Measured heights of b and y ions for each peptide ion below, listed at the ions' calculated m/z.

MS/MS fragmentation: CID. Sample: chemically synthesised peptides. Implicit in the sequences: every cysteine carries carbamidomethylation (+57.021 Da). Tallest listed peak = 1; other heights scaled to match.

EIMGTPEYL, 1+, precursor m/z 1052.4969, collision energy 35
295.165 0.01 [y2]
521.261 1.00 [y4]
532.244 0.07 [b5]
622.308 0.04 [y5]
679.330 0.11 [y6]
758.339 0.07 [b7]
810.370 0.19 [y7]
921.402 0.30 [b8]

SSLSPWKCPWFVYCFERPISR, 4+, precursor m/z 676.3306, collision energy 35
375.187 0.06 [b4]
472.288 0.01 [y4]
473.726 0.02 [b8++]
491.915 0.03 [y11+++]
522.253 0.01 [b9++]
532.769 0.03 [y8++]
586.292 0.14 [y13+++]
614.301 0.23 [y9++]
615.292 0.14 [b10++]
628.389 0.03 [y5]
639.636 0.04 [y14+++]
658.320 0.07 [b6]
663.835 0.35 [y10++]
688.826 0.04 [b11++]
737.369 0.53 [y11++]
738.361 0.13 [b12++]
744.361 0.05 [y16+++]
776.712 1.00 [y17+++]
786.414 0.02 [b7]
805.722 0.46 [y18+++]
819.892 0.02 [b13++]
830.409 0.06 [y12++]
843.401 0.18 [b20+++]
872.428 0.02 [y20+++]
878.935 0.10 [y13++]
899.908 0.02 [b14++]
946.445 0.07 [b8]
958.950 0.01 [y14++]

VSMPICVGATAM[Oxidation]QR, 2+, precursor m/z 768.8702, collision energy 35
450.213 0.04 [y3]
505.231 0.02 [y9++]
521.250 0.07 [y4]
528.285 0.02 [b5]
610.300 1.00 [y11++]
622.298 0.11 [y5]
675.820 0.39 [y12++]
688.316 0.02 [b6]
693.335 0.07 [y6]
719.336 0.03 [y13++]
750.356 0.44 [y7]
787.384 0.03 [b7]
844.406 0.02 [b8]
849.425 0.12 [y8]
915.443 0.03 [b9]
1009.455 0.19 [y9]
1016.490 0.02 [b10]
1087.527 0.01 [b11]
1122.539 0.03 [y10]
1219.592 0.12 [y11]
1234.563 0.01 [b12]
1362.621 0.01 [b13]

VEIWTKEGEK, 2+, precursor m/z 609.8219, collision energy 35
229.118 0.23 [b2]
333.177 0.08 [y3]
342.202 0.07 [b3]
439.224 0.09 [y7++]
462.219 0.08 [y4]
495.766 1.00 [y8++]
528.282 0.05 [b4]
560.288 0.19 [y9++]
590.314 0.10 [y5]
629.329 0.02 [b5]
691.362 0.43 [y6]
757.424 0.01 [b6]
877.441 0.53 [y7]
886.467 0.06 [b7]
990.525 0.28 [y8]
1072.531 0.05 [b9]
1119.568 0.02 [y9]

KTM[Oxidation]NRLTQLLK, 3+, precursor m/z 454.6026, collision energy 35
147.113 0.10 [y1]
260.197 0.05 [y2]
373.281 0.03 [y3]
431.234 0.03 [b7++]
436.290 0.06 [y7++]
493.311 0.03 [y8++]
495.263 0.09 [b8++]
501.340 0.01 [y4]
551.805 0.22 [b9++]
566.829 0.25 [y9++]
602.387 0.03 [y5]
608.348 0.32 [b10++]
617.353 1.00 [y10++]
715.471 0.03 [y6]

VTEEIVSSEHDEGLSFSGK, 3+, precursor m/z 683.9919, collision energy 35
201.123 0.02 [b2]
438.235 0.02 [y4]
459.209 0.04 [b4]
525.267 0.04 [y5]
538.754 0.05 [y10++]
556.267 0.02 [b10++]
572.293 0.07 [b5]
603.275 0.03 [y11++]
613.780 0.02 [b11++]
638.351 0.03 [y6]
646.791 0.12 [y12++]
671.361 0.06 [b6]
690.307 0.14 [y13++]
695.372 0.03 [y7]
739.842 0.32 [y14++]
758.393 0.02 [b7]
763.354 0.02 [b14++]
796.384 0.23 [y15++]
824.415 0.04 [y8]
860.905 0.31 [y16++]
880.405 0.02 [b16++]
925.426 1.00 [y17++]
939.442 0.03 [y9]
975.950 0.26 [y18++]

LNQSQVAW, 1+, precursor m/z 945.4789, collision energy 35
356.193 0.03 [b3]
443.225 0.04 [b4]
503.261 0.03 [y4]
571.283 0.20 [b5]
590.293 0.06 [y5]
670.352 0.82 [b6]
718.352 0.07 [y6]
741.389 1.00 [b7]

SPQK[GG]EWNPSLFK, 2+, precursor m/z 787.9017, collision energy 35
294.181 0.17 [y2]
313.151 0.02 [b3]
353.200 0.02 [y6++]
407.265 0.07 [y3]
494.297 0.07 [y4]
510.761 0.01 [y8++]
541.257 0.02 [b8++]
555.289 0.20 [b4]
591.350 1.00 [y5]
631.830 0.09 [y9++]
641.315 0.05 [b10++]
684.331 0.27 [b5]
695.859 0.20 [y10++]
705.393 0.52 [y6]
714.849 0.09 [b11++]
744.386 0.42 [y11++]
870.410 0.26 [b6]
891.472 0.58 [y7]
984.453 0.45 [b7]
1020.515 0.59 [y8]
1081.506 0.04 [b8]
1168.538 0.05 [b9]
1262.653 0.33 [y9]
1281.622 0.24 [b10]
1390.711 0.06 [y10]
1428.691 0.11 [b11]

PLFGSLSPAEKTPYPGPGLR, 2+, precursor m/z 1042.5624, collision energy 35
358.213 0.04 [b3]
415.234 0.04 [b4]
442.277 0.04 [y4]
499.299 0.04 [y5]
502.266 0.08 [b5]
543.309 0.02 [y10++]
596.352 0.51 [y6]
614.832 0.04 [b12++]
615.350 0.10 [b6]
643.349 0.08 [y12++]
691.875 0.12 [y13++]
702.382 0.20 [b7]
735.391 0.12 [y14++]
759.415 0.06 [y7]
791.933 0.06 [y15++]
793.417 0.02 [b15++]
799.435 0.04 [b8]
835.449 0.12 [y16++]
856.468 1.00 [y8]
863.960 0.06 [y17++]
870.472 0.06 [b9]
898.965 0.04 [b18++]
955.507 0.04 [b19++]
957.515 0.53 [y9]
994.036 0.04 [y19++]
999.515 0.45 [b10]
1085.610 0.33 [y10]
1127.609 0.18 [b11]
1214.653 0.10 [y11]
1228.657 0.20 [b12]
1285.690 0.06 [y12]
1382.743 0.90 [y13]
1469.775 0.39 [y14]
1488.773 0.16 [b14]
1582.859 0.04 [y15]
1585.826 0.02 [b15]
1726.912 0.02 [y17]